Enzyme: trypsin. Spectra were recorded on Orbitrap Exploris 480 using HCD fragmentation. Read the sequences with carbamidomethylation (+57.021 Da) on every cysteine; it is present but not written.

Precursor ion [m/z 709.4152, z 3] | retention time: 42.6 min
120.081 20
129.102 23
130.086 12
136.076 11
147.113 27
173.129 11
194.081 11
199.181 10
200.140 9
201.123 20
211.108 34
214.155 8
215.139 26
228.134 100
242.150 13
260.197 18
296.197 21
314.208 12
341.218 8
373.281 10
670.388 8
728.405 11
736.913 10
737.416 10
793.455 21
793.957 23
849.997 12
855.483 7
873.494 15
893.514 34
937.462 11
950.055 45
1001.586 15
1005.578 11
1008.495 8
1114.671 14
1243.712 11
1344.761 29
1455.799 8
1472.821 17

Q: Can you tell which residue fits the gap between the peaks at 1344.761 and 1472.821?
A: Observed 128.060, residue mass 128.059, matched to glutamine (Q).

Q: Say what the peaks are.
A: 147.113 (y1 +K); 260.197 (y2 +L); 373.281 (y3 +L); 873.494 (y7); 1001.586 (y8 +K); 1114.671 (y9 +L); 1243.712 (y10 +E); 1344.761 (y11 +T); 1472.821 (y12 +Q); 736.913 (y12^2+); 793.455 (y13^2+ +L); 849.997 (y14^2+ +L); 893.514 (y15^2+ +S); 950.055 (y16^2+ +L); 228.134 (b2 +VQ); 341.218 (b3 +L); 129.102 (y1-H2O); 130.086 (y1-NH3); 855.483 (y7-H2O); 1455.799 (y12-NH3); 728.405 (y12-NH3^2+); 1005.578 (y17-NH3^2+); 211.108 (b2-NH3); 200.140 (a2); 173.129 (int. LS-CO); 201.123 (int. LS); 214.155 (int. QL-CO); 242.150 (int. QL); 296.197 (int. LSL-H2O); 314.208 (int. LSL); 737.416 (y12^2+ isotope); 793.957 (y13^2+ isotope)

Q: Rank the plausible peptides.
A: {"VQLSLLQTELKEEIELLK": "very high, 99%"}

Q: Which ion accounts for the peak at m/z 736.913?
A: m/z 736.913: y12^2+, the last 12 residues (QTELKEEIELLK), charge 2+.